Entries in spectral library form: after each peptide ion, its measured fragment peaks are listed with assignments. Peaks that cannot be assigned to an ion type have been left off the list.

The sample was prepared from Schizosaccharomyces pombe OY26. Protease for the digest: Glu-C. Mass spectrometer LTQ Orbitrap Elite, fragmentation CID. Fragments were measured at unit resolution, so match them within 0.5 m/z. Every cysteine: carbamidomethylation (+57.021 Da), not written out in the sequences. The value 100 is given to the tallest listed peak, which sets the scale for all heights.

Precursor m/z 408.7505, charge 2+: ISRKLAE
147.95 55 y1
201.02 13 b2 or y2-H2O
219.05 52 y2
299.84 32 b5++ or y5-H2O++
335.32 100 b6++
352.27 56 y6++
357.27 22 b3
485.33 38 b4
486.43 14 b4 13C
580.38 24 b5-H2O
598.42 75 b5
616.39 16 y5
669.44 72 b6
670.44 23 b6 13C
685.41 16 y6-H2O
703.41 52 y6
704.39 21 y6 13C
How sure: 0.99